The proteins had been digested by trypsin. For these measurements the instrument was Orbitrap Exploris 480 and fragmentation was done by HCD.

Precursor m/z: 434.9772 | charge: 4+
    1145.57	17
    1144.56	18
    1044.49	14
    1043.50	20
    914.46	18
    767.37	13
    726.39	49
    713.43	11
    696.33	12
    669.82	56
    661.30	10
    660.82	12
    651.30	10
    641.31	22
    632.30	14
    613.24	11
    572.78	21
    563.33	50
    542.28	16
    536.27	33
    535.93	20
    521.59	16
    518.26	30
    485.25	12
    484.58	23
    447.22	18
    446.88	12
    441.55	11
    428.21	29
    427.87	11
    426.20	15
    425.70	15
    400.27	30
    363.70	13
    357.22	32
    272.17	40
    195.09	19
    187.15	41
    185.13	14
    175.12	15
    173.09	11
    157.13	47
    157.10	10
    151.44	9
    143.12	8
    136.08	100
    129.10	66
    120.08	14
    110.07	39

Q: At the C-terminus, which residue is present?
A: The residue is arginine (R).

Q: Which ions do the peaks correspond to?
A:
y1+ +R: 175.12
y2+ +P: 272.17
y3+ +K: 400.27
y4+ +Y: 563.33
y5+ +Y: 726.39
y5++: 363.70
y7+ +GM: 914.46
y8+ +E: 1043.50
y9+ +T: 1144.56
y9++: 572.78
y10++ +H: 641.31
y10+++: 427.87
y11++ +G: 669.82
y11+++: 446.88
y12+++ +L: 484.58
y13+++ +T: 518.26
b2+ +LA: 185.13
b14+++: 521.59
y10-H2O++: 632.30
y11-H2O++: 660.82
y11-NH3++: 661.30
a2+: 157.13
AT internal: 173.09
GH internal: 195.09
imm(H): 110.07
imm(Y): 136.08

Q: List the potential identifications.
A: LATLGHTEGMYYKPR, probability 0.99

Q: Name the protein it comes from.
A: DNA polymerase III subunit alpha (C3Y92_14240, A0A4P6I372, Solidesulfovibrio carbinolicus), residues 103 to 117.